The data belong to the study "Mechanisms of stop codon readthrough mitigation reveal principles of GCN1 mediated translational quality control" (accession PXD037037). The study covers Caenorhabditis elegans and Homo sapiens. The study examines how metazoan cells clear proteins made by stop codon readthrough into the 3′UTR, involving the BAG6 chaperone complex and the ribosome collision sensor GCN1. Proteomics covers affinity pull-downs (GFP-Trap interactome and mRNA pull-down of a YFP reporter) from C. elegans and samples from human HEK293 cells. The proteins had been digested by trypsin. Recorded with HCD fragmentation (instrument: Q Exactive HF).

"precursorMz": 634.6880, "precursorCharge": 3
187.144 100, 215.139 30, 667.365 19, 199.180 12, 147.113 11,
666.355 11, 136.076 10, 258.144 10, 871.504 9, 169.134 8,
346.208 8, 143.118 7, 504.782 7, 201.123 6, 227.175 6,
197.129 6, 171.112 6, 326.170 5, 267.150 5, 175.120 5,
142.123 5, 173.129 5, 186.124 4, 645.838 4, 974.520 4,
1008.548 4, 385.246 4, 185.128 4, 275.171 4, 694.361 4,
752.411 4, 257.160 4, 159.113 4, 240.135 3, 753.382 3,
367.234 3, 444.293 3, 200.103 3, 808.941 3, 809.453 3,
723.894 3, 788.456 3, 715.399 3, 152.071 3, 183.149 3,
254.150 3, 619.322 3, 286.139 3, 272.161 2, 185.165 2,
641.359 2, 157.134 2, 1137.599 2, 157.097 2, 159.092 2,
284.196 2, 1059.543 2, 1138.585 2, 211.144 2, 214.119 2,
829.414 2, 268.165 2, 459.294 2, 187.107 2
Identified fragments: none made
Likeliest peptide: none found
Measured neutral mass: 1901.042 Da